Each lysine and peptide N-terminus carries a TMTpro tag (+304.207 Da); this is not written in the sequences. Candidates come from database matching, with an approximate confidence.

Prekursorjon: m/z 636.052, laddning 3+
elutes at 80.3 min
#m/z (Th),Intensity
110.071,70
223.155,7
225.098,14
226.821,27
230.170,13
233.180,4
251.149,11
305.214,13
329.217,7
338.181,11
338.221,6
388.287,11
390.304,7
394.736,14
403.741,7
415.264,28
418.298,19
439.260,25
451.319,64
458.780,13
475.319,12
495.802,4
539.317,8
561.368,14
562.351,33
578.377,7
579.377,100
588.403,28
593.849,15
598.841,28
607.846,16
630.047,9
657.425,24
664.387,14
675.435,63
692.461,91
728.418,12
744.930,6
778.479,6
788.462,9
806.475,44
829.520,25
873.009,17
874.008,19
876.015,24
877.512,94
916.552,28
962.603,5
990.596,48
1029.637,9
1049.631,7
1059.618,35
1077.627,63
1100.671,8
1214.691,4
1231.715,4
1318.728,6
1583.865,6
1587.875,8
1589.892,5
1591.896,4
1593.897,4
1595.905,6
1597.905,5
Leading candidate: LGLSMALSHLQK
Probability: 0.99
Modified residues: only the fixed ones; Intensity explained: 82%; Cleavages seen: 11 of 11; Protein: Large ribosomal subunit protein uL4 (rplD, P61061); Residues: 108-119; Organism: Bdellovibrio bacteriovorus; Order not fixed by the main ion series: none
Assigned peaks:
mz,ion
110.07,immonium H
223.16,internal HL-CO
225.10,internal SH
251.15,internal HL
305.21,intact tag
338.18,internal LSH
338.22,y3-NH3++
390.30,a1
415.26,y4++
418.30,b1
451.32,y1
458.78,y5++
475.32,b2
561.37,y2-H2O
562.35,y2-NH3
579.38,y2
588.40,b3
598.84,b9-H2O++
607.85,b9++
630.05,precursor-H2O+++
657.43,b4-H2O
664.39,b10++
675.44,b4
692.46,y3
728.42,b11++
744.93,y11++
778.48,a5
788.46,b5-H2O
806.48,b5
829.52,y4
877.51,b6
916.55,y5
962.60,a7
990.60,b7
1029.64,y6
1049.63,a8
1059.62,b8-H2O
1077.63,b8
1100.67,y7
1214.69,b9
1231.72,y8

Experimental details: Material from Bdellovibrio bacteriovorus HD100 was analysed. The sample: strain: HD100 and K-12 MG1655; material: cell pellet; genotype: wild type; medium: Ca/HEPES buffer. The sample was digested using trypsin. What were the spectra measured on? Orbitrap Fusion Lumos.